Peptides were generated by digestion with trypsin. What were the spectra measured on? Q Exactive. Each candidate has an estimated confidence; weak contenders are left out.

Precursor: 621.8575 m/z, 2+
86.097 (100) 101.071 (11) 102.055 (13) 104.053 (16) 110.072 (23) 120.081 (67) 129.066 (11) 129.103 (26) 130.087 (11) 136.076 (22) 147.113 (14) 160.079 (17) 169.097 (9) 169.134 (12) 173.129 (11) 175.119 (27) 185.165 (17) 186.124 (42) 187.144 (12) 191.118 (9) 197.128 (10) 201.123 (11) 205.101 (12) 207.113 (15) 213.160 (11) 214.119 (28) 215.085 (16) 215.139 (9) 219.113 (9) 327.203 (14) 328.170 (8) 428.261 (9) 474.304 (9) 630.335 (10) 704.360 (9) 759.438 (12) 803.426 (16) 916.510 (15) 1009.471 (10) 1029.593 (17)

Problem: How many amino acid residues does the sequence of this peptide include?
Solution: The peptide is 11 residues long.

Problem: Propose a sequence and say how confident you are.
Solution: {"NVLLVDDSIVR": "99%"}

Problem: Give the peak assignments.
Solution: 86.10 is imm L/I; 175.12 is y1; 186.12 is a2; 214.12 is b2; 327.20 is b3; 474.30 is y4; 704.36 is y6; 803.43 is y7; 916.51 is y8; 1029.59 is y9

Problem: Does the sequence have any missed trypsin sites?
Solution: Zero.